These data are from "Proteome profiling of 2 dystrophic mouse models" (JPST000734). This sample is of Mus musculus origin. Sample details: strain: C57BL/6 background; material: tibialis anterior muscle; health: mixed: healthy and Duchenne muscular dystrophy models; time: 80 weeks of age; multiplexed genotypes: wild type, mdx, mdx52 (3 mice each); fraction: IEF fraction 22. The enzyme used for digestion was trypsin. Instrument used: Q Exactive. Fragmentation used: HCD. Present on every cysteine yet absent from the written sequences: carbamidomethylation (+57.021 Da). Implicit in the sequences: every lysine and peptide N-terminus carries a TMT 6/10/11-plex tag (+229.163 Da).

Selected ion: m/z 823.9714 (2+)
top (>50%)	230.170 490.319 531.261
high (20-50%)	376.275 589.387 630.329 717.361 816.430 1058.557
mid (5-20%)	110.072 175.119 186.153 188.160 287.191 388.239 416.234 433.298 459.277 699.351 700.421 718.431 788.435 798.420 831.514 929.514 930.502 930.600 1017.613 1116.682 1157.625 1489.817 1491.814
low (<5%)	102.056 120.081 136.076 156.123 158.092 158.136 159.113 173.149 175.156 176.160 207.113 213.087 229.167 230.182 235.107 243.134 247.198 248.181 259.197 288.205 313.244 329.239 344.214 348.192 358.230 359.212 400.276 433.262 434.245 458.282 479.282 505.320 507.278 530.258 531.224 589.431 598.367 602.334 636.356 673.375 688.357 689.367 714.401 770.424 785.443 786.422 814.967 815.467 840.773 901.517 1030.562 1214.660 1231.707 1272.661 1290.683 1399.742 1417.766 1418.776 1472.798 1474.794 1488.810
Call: GQ(deam)DVSVLEVGGK [confident]
Modified residues: deamidation on Q2
Chemical formula: C66[13C]8H125N15[15N]2O24
Calculated mass: 1645.9292 Da
Precursor mass error: -0.6 ppm
Explained intensity: 77%
Bond coverage: 11 of 11
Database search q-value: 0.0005
Taxon: Mus musculus
Order taken from the database: none
Fragment annotation: imm E 102.056; whole tag 230.170; internal LE 243.134; a1 259.197; b1 287.191; y1 376.275; a2 388.239; b2 416.234; y2 433.298; y3 490.319; b3 531.261; y4 589.387; a4 602.334; b4 630.329; a5 689.367; b5-H2O 699.351; y5-H2O 700.421; b5 717.361; y5 718.431; a6 788.435; b6-H2O 798.420; parent-H2O²⁺ 814.967; parent-H2O²⁺ iso1 815.467; b6 816.430; y6 831.514; a7 901.517; b7 929.514; y8 1017.613; a8 1030.562; b8 1058.557; y9 1116.682; b9 1157.625; y10 1231.707